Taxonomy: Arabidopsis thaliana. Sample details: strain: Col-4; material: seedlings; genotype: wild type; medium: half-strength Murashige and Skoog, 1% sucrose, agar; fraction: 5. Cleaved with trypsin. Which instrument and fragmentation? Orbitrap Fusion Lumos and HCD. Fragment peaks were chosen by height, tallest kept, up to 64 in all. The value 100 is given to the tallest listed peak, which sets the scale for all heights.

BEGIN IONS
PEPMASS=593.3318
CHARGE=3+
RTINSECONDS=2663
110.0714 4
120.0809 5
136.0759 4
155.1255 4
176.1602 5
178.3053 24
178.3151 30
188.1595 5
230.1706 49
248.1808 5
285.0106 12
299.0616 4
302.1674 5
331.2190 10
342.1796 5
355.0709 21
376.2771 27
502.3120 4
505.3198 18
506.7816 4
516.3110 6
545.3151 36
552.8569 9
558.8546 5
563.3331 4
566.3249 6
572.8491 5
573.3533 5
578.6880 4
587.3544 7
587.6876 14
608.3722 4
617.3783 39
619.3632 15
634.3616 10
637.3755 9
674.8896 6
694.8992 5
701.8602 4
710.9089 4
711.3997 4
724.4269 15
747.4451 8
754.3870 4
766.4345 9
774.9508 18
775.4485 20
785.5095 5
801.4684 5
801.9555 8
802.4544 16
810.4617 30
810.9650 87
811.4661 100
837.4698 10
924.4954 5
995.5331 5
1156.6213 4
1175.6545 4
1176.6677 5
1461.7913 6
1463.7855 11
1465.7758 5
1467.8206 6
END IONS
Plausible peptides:
#1 (+229.16)-C(+57.02)GRPAGIAFNEK(+229.16), 90%
Precursor mass error: +1.4 ppm
Intensity explained: 20%
Bond coverage: 7 of 11
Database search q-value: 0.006
Labelled peaks: 120.0809 [imm F], 230.1706 [whole tag], 302.1674 [b3 2+], 342.1796 [b4-NH3 2+], 376.2771 [y1], 505.3198 [y2], 506.7816 [b8 2+], 619.3632 [y3], 694.8992 [y11 2+], 701.8602 [b11 2+], 754.3870 [b5-NH3], 766.4345 [y4], 837.4698 [y5], 924.4954 [b7-NH3], 995.5331 [b8-NH3]